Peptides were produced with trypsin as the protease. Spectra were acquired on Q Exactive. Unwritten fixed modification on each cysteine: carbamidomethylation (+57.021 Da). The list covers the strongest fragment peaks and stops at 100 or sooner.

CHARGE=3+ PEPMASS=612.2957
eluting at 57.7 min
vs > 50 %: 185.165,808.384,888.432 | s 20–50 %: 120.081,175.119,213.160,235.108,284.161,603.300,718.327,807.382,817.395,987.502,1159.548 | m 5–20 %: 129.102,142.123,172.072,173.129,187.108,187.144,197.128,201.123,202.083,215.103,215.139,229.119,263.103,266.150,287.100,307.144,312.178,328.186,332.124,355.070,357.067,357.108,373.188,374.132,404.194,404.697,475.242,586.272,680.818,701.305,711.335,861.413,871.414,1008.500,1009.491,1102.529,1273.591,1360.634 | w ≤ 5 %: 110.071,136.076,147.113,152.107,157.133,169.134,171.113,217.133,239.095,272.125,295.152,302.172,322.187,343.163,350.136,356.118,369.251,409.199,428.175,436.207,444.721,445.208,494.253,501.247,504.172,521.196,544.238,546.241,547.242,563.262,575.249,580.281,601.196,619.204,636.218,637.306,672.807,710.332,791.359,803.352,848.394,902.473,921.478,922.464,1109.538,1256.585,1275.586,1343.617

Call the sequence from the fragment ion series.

The precursor ion at m/z 612.2957 carries charge 3+, so its neutral mass is 1833.865 Da.

y series, reading in from the C-terminus, initial value water plus a proton (19.018):
y1 175.119: +156.101 = R
y2 312.178: +137.059 = H
y3 475.242: +163.064 = Y
y4 603.300: +128.058 = Q
y5 718.327: +115.027 = D
y6 817.395: +99.068 = V
y7 888.432: +71.037 = A
y8 987.502: +99.070 = V
y9 1102.529: +115.027 = D
y10 1159.548: +57.019 = G
y11 1273.591: +114.043 = N
Last y -> MH+ (whole peptide): 561.28 = a gap, not read here

The b ions, taken from the N-terminus, build up from a proton (1.007):
b2 213.160: +212.153 = a gap (could be L/I + V, in either order)
b3 328.186: +115.026 = D
b ion 1360.634: +1032.448 = a gap, not read here
Between the last b ion and the whole peptide (MH+ - H2O): 456.23 = a gap, not read here

The complement of y 1273.591 lies 234.10 from b 328.186: a gap (could be A + Y, or F + S, or H + P, in either order)

From these steps alone: {212.153}D{234.10}NGDVAVDQYHR.

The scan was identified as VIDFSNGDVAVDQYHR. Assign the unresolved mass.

212.153 Da is VI, whose residues add up to 212.152.
234.10 Da is FS, whose residues add up to 234.100.
The peptide's calculated mass is 1833.865 Da.

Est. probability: 99%
Matched peaks: 110.071 immonium H, 120.081 immonium F, 136.076 immonium Y, 171.113 VA internal, 172.072 NG internal, 175.119 y1, 185.165 a2, 187.108 DV-CO internal, 201.123 ID-CO internal, 202.083 SN internal, 213.160 b2, 215.103 DV internal, 229.119 ID internal, 235.108 FS internal, 263.103 DF internal, 272.125 GDV internal, 287.100 NGD internal, 295.152 y2-NH3, 312.178 y2, 328.186 b3, 332.124 DFS-H2O internal, 343.163 VDQ internal, 350.136 DFS internal, 374.132 SNGD internal, 409.199 y6²⁺, 436.207 y7-NH3²⁺, 444.721 y7²⁺, 475.242 y3, 494.253 y8²⁺, 580.281 y10²⁺, 586.272 y4-NH3, 603.300 y4, 637.306 y11²⁺, 680.818 y12²⁺, 701.305 y5-NH3, 718.327 y5, 803.352 y14-NH3²⁺, 817.395 y6, 871.414 y7-NH3, 888.432 y7, 987.502 y8, 1102.529 y9, 1159.548 y10, 1273.591 y11, 1343.617 b13-NH3, 1360.634 b13
Probably co-isolated: LTSLPFQQCK [z=2] - 147.113 y1, 215.139 b2, 302.172 b3, 307.144 y2, 563.262 y4, 710.332 y5, 807.382 y6